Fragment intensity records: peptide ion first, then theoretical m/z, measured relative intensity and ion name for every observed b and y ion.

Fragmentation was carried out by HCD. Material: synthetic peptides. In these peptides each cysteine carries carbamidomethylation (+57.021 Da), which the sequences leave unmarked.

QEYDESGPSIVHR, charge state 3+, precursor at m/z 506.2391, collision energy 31
156.593 (Intensität 4) [y2^2]  175.119 (Intensität 67) [y1]  206.127 (Intensität 7) [y3^2]  258.108 (Intensität 16) [b2]  262.669 (Intensität 4) [y4^2]  312.178 (Intensität 52) [y2]
354.711 (Intensität 97) [y6^2]  383.222 (Intensität 57) [y7^2]  411.246 (Intensität 100) [y3]  421.172 (Intensität 4) [b3]  426.738 (Intensität 49) [y8^2]  491.259 (Intensität 26) [y9^2]
524.330 (Intensität 46) [y4]  548.773 (Intensität 46) [y10^2]  611.362 (Intensität 75) [y5]  630.304 (Intensität 35) [y11^2]  708.415 (Intensität 51) [y6]  765.437 (Intensität 34) [y7]
852.469 (Intensität 27) [y8]

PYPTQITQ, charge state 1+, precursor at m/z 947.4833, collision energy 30
147.076 (Intensität 17) [y1]  248.124 (Intensität 29) [y2]  261.123 (Intensität 33) [b2]  459.224 (Intensität 12) [b4]  489.267 (Intensität 9) [y4]  587.282 (Intensität 34) [b5]
687.367 (Intensität 100) [y6]  700.366 (Intensität 52) [b6]  801.414 (Intensität 13) [b7]  850.430 (Intensität 16) [y7]

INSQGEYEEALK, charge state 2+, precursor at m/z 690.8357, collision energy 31
147.113 (Intensität 89) [y1]  228.134 (Intensität 66) [b2]  260.197 (Intensität 14) [y2]  315.166 (Intensität 27) [b3]  331.234 (Intensität 16) [y3]  460.277 (Intensität 13) [y4]
589.319 (Intensität 18) [y5]  752.383 (Intensität 34) [y6]  881.425 (Intensität 23) [y7]  938.447 (Intensität 100) [y8]  1066.505 (Intensität 20) [y9]  1153.537 (Intensität 78) [y10]
1267.580 (Intensität 17) [y11]

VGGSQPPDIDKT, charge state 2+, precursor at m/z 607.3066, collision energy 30
120.066 (Intensität 5) [y1]  157.097 (Intensität 6) [b2]  214.119 (Intensität 6) [b3]  248.160 (Intensität 3) [y2]  301.151 (Intensität 5) [b4]  344.679 (Intensität 1) [y6^2]
363.187 (Intensität 5) [y3]  393.206 (Intensität 4) [y7^2]  429.209 (Intensität 10) [b5]  476.271 (Intensität 2) [y4]  526.262 (Intensität 2) [b6]  591.298 (Intensität 2) [y5]
688.351 (Intensität 10) [y6]  785.404 (Intensität 100) [y7]  851.426 (Intensität 2) [b9]  913.463 (Intensität 2) [y8]  1000.495 (Intensität 2) [y9]  1057.516 (Intensität 5) [y10]
1114.537 (Intensität 11) [y11]

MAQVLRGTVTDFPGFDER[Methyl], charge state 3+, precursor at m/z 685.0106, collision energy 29
189.135 (Intensität 3) [y1]  203.085 (Intensität 9) [b2]  318.177 (Intensität 25) [y2]  331.143 (Intensität 12) [b3]  367.677 (Intensität 63) [y6^2]  429.237 (Intensität 3) [b8^2]
430.212 (Intensität 4) [b4]  433.204 (Intensität 3) [y3]  441.211 (Intensität 9) [y7^2]  478.771 (Intensität 2) [b9^2]  529.295 (Intensität 3) [b10^2]  580.273 (Intensität 6) [y4]
586.808 (Intensität 8) [b11^2]  637.294 (Intensität 28) [y5]  699.397 (Intensität 4) [b6]  734.347 (Intensität 100) [y6]  755.868 (Intensität 3) [y13^2]  812.410 (Intensität 10) [y14^2]
857.466 (Intensität 8) [b8]  861.944 (Intensität 15) [y15^2]  881.415 (Intensität 14) [y7]  925.973 (Intensität 15) [y16^2]  956.535 (Intensität 10) [b9]  961.492 (Intensität 13) [y17^2]
996.442 (Intensität 10) [y8]  1057.582 (Intensität 4) [b10]  1097.490 (Intensität 7) [y9]  1172.609 (Intensität 42) [b11]  1319.678 (Intensität 20) [b12]

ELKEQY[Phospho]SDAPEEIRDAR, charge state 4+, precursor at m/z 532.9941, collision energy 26
175.119 (Intensität 5) [y1]  243.134 (Intensität 2) [b2]  246.156 (Intensität 24) [y2]  315.688 (Intensität 2) [y5^2]  329.174 (Intensität 27) [y8^3]  352.853 (Intensität 7) [y9^3]
380.209 (Intensität 2) [y6^2]  420.206 (Intensität 1) [y11^3]  444.730 (Intensität 6) [y7^2]  493.257 (Intensität 100) [y8^2]  528.775 (Intensität 41) [y9^2]  586.289 (Intensität 47) [y10^2]
629.614 (Intensität 24) [y15^3]  629.805 (Intensität 37) [y11^2]  667.309 (Intensität 2) [y16^3]  751.320 (Intensität 13) [y12^2]

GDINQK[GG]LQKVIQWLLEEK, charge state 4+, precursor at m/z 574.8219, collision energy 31
147.113 (Intensität 6) [y1]  173.056 (Intensität 7) [b2]  259.645 (Intensität 6) [y4^2]  276.155 (Intensität 22) [y2]  286.140 (Intensität 5) [b3]  316.187 (Intensität 5) [y5^2]
385.693 (Intensität 3) [b6^2]  400.183 (Intensität 4) [b4]  405.198 (Intensität 16) [y3]  409.226 (Intensität 4) [y6^2]  442.235 (Intensität 1) [b7^2]  493.947 (Intensität 1) [b12^3]
518.282 (Intensität 100) [y4]  528.241 (Intensität 6) [b5]  555.974 (Intensität 1) [b13^3]  570.312 (Intensität 4) [b9^2]  590.349 (Intensität 4) [y13^3]  619.846 (Intensität 19) [b10^2]
631.366 (Intensität 40) [y5]  633.035 (Intensität 2) [y14^3]  643.379 (Intensität 4) [y10^2]  671.049 (Intensität 5) [y15^3]  674.377 (Intensität 1) [b16^3]  676.388 (Intensität 16) [b11^2]
707.409 (Intensität 5) [y11^2]  708.744 (Intensität 5) [y16^3]  740.418 (Intensität 31) [b12^2]  763.951 (Intensität 10) [y12^2]  770.379 (Intensität 7) [b6]  817.445 (Intensität 35) [y6]
833.457 (Intensität 19) [b13^2]  883.463 (Intensität 3) [b7]  885.020 (Intensität 3) [y13^2]  889.999 (Intensität 2) [b14^2]  945.504 (Intensität 7) [y7]  949.049 (Intensität 2) [y14^2]
1006.070 (Intensität 1) [y15^2]  1011.522 (Intensität 4) [b8]  1058.588 (Intensität 4) [y8]  1157.656 (Intensität 2) [y9]  1351.769 (Intensität 1) [b11]

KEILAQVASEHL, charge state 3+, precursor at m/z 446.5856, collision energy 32
132.102 (Intensität 4) [y1]  242.660 (Intensität 1) [b4^2]  258.145 (Intensität 16) [b2]  269.161 (Intensität 80) [y2]  278.179 (Intensität 7) [b5^2]  278.640 (Intensität 3) [y5^2]
342.208 (Intensität 4) [b6^2]  371.229 (Intensität 33) [b3]  398.203 (Intensität 14) [y3]  427.261 (Intensität 3) [b8^2]  484.313 (Intensität 68) [b4]  485.235 (Intensität 52) [y4]
555.350 (Intensität 69) [b5]  556.273 (Intensität 100) [y5]  655.341 (Intensität 37) [y6]  683.409 (Intensität 56) [b6]  782.477 (Intensität 8) [b7]